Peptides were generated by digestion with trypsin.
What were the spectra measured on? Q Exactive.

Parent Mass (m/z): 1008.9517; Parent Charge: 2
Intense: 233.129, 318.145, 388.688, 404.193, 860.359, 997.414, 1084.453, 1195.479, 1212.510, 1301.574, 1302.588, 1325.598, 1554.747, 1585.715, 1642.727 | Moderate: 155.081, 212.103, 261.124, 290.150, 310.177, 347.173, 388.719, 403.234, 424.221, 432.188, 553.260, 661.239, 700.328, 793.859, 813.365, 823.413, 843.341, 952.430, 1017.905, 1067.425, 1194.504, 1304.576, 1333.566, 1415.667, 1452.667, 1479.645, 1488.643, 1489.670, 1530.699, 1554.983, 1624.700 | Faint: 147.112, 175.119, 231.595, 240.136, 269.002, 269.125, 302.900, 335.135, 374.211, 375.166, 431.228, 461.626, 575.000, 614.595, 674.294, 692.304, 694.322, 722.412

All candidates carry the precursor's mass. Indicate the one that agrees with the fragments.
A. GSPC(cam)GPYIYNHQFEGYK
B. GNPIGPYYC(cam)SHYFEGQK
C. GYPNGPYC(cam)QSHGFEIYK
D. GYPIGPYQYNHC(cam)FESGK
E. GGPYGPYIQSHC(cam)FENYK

E
How many b and y ions match? 2 for A, 3 for B, 5 for C, 3 for D and 17 for E.

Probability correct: 0.99
Ion assignments:
147.112,y1
155.081,GP internal
212.103,b3
233.129,PY-CO internal
261.124,PY internal
310.177,y2
318.145,GPY internal
347.173,a4
375.166,b4
404.193,a5
424.221,y3
431.228,GPYI internal
432.188,b5
553.260,y4
674.294,b7-H2O
692.304,b7
700.328,y5
813.365,y13-NH3²⁺
843.341,y6-NH3
860.359,y6
997.414,y7
1067.425,y8-NH3
1084.453,y8
1194.504,y9-H2O
1195.479,y9-NH3
1212.510,y9
1325.598,y10
1488.643,y11
1585.715,y12
1624.700,y13-H2O
1642.727,y13